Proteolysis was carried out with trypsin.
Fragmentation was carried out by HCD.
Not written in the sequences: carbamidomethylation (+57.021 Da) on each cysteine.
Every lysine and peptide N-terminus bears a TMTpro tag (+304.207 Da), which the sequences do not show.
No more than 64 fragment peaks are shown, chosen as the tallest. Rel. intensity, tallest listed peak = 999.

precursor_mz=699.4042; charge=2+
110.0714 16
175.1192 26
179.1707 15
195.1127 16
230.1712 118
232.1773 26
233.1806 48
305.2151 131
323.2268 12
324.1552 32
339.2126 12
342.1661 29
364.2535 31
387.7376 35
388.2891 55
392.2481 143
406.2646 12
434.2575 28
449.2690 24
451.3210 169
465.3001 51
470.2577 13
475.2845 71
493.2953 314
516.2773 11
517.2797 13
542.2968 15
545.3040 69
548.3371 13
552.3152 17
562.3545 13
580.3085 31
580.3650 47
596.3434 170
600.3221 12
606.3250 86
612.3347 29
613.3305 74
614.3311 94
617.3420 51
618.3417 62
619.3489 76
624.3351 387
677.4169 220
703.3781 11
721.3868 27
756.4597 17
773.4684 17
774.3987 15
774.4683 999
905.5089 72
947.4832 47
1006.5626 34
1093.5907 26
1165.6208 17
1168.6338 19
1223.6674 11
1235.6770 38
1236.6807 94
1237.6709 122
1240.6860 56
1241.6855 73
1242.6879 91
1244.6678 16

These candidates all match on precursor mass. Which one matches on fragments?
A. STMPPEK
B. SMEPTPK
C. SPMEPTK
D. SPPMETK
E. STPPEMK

STMPPEK, choice A. b and y ions matched: 12 for A, 4 for B, 4 for C, 4 for D and 6 for E.

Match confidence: very strong, 99%
What each peak is: 451.3210 (y(1)), 580.3650 (y(2)), 677.4169 (y(3)), 774.4683 (y(4)), 387.7376 (y(4)^2+), 905.5089 (y(5)), 1006.5626 (y(6)), 392.2481 (b(1)), 493.2953 (b(2)), 624.3351 (b(3)), 721.3868 (b(4)), 947.4832 (b(6)), 562.3545 (y(2)-H2O), 756.4597 (y(4)-H2O), 475.2845 (b(2)-H2O), 606.3250 (b(3)-H2O), 703.3781 (b(4)-H2O), 364.2535 (a(1)), 465.3001 (a(2)), 596.3434 (a(3)), 195.1127 (int(PP)), 324.1552 (int(PPE)), 305.2151 (cleaved tag)